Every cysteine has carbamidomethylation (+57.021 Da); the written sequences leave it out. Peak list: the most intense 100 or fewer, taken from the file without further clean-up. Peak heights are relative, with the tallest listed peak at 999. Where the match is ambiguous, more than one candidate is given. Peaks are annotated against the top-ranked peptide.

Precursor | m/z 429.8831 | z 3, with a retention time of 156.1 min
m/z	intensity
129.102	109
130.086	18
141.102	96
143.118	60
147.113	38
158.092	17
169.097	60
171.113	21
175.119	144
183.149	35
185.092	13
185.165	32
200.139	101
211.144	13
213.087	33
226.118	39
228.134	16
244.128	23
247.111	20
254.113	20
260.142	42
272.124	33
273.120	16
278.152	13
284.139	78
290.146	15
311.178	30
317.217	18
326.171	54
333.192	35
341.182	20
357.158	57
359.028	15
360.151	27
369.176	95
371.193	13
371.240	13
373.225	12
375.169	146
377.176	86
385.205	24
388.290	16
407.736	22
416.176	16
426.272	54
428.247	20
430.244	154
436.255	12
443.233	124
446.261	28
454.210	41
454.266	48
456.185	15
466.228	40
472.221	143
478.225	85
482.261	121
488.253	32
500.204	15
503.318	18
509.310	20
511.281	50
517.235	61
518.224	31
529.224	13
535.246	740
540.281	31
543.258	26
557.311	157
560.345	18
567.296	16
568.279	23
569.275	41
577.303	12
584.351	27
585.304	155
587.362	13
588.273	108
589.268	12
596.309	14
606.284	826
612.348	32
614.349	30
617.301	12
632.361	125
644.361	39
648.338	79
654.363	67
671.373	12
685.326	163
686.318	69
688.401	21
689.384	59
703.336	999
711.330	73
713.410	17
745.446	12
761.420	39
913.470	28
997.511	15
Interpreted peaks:
141.102 int. PA-CO
158.092 y1-NH3
169.097 int. PA
175.119 y1
183.149 int. PL-CO
185.092 int. DP-CO
211.144 int. PL
213.087 int. DP
226.118 int. PAG
244.128 int. KD
260.142 b2
273.120 y2-NH3
290.146 y2
326.171 int. DPL
341.182 int. KDP
357.158 b3-H2O
360.151 y3-NH3
375.169 b3
377.176 y3
436.255 int. PLPAG
454.210 b4-H2O
454.266 int. KDPL
472.221 b4
478.225 y4
517.235 y5-H2O
518.224 y5-NH3
529.224 int. PAGTSD
535.246 y5
557.311 a5
567.296 b5-H2O
568.279 b5-NH3
585.304 b5
588.273 y6-H2O
606.284 y6
685.326 y7-H2O
703.336 y7
913.470 y9
Assignment: MKDPLPAGTSDR
Confidence in the match: 99%
Not ruled out: n/a
PTMs: none
Formula: C53H90N16O19S
Monoisotopic mass: 1286.6289 Da
Explained intensity: 65%
From protein: Collagen-binding protein (APY09_01955, A0A0V8RYL5)
Organism: Schaalia odontolytica
Measured neutral mass: 1286.627 Da
Order not shown by the fragments: M1-K2

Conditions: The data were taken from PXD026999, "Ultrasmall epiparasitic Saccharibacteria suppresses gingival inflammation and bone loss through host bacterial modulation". Taxonomy: Schaalia odontolytica. The study asks how association with the ultrasmall epibiont Saccharibacteria (TM7) changes its host bacterium Schaalia odontolytica XH001 and its ability to induce periodontal inflammation. Cell wall proteomes of XH001 cultures with and without the TM7 epibiont (5 biological replicates each) were compared by nanoLC-MS/MS. Cells grown 24 h in BHI; SDS boiling, freeze-thaw and washes to purify cell walls; mutanolysin release of cell wall proteins; FASP trypsin digestion; C18 cleanup; nanoLC-MS/MS on Orbitrap Fusion. Recorded for this sample: material: cell wall; medium: brain heart infusion (BHI) broth; time: 24 h growth; extract: mutanolysin-released cell wall proteins. Cleaved with trypsin. Spectra from Orbitrap Fusion.